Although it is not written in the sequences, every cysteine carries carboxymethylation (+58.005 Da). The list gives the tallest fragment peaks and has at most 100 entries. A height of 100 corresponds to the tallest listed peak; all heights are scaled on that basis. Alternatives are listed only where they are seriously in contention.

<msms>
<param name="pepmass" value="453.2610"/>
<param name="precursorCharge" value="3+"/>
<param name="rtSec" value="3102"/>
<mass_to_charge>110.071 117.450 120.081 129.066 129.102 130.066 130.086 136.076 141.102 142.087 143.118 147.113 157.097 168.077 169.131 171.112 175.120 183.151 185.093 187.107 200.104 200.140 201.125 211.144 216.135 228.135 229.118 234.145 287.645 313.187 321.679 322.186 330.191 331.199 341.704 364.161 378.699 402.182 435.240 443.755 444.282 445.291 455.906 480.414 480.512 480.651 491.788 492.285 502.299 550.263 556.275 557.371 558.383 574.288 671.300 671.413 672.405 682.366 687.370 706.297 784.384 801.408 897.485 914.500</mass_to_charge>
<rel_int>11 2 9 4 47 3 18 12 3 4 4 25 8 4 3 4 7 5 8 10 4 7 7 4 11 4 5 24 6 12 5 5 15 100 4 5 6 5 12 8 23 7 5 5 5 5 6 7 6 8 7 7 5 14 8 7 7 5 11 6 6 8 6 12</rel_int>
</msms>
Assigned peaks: {"129.102": "y1-H2O", "130.086": "y1-NH3", "147.113": "y1", "157.097": "y3-H2O²⁺", "183.151": "int(LP-CO)", "185.093": "int(PS)", "200.140": "int(IN-CO)", "201.125": "int(DI-CO)", "211.144": "int(LP)", "216.135": "b2", "228.135": "int(IN)", "229.118": "int(DI)", "234.145": "y2", "287.645": "b5²⁺", "313.187": "y3-H2O", "331.199": "y3", "444.282": "y4", "556.275": "b5-H2O", "557.371": "y5", "574.288": "b5", "671.413": "y6", "687.370": "b6", "784.384": "b7-NH3", "801.408": "b7", "897.485": "b8-NH3", "914.500": "b8"}
Peptide: SKKDDINLLPSK (confidence 99%)
Mods: none
Formula: C59H104N16O20
Precursor mass error: -0.1 ppm
Bond coverage: 8 of 11
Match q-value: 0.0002
Observed mass: 1356.761 Da
Order not fixed by the main ion series: S1-K2, K3-D5

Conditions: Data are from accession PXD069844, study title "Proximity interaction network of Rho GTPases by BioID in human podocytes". Origin (species): Homo sapiens. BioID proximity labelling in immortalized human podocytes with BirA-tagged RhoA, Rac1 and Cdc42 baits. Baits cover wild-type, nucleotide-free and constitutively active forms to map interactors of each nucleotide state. Sample conditions: material: immortalized podocytes, streptavidin pulldown; treatment: BioID bait Rac1; genotype: nucleotide-free mutant. The digestion used trypsin. Mass spectrometer used: Orbitrap Fusion.